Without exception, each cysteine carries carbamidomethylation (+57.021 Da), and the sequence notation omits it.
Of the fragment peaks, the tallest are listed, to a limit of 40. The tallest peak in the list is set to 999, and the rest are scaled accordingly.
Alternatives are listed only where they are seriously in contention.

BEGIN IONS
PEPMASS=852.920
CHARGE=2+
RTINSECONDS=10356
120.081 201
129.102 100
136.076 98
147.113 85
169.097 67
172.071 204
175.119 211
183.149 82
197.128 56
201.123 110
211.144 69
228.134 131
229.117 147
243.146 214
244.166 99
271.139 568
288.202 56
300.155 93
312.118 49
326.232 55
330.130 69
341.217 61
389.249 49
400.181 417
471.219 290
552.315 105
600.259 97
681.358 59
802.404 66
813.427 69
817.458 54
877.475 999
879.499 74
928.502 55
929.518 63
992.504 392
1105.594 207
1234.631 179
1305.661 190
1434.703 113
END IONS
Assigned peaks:
175.119,y1
288.202,y2
389.249,y3
552.315,y4
681.358,y5
877.475,y7
992.504,y8
1105.594,y9
1234.631,y10
1305.661,y11
1434.703,y12
172.071,b2
271.139,b3
400.181,b4
471.219,b5
600.259,b6
243.146,a3
197.128,int PV
201.123,int VE-CO
229.117,int VE
300.155,int AVE
312.118,int EAE-H2O
330.130,int EAE
136.076,imm. Y
Best match: [+43.0058]-GAVEAELDPVEYTLR
Chance of being right: 0.99
Other contenders: none found
Modifications: carbamylation on the N-terminus; Formula: C74H117N19O27; Calculated monoisotopic mass: 1703.8366 Da; Matched intensity: 79%; Protein: Ribonuclease P protein subunit p20 (POP7, O75817); Residues: 9-23; Protein's organism: Homo sapiens; Precursor neutral mass: 1703.825 Da; Order not fixed by the main ion series: G1-A2, P9-V10

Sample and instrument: Sample: Homo sapiens. Conditions of this sample: run type: fraction series; strain: HEK293; material: cells; dose: 250 µg peptide; fraction: 01. Digestion of the proteins employed trypsin. These are HCD spectra.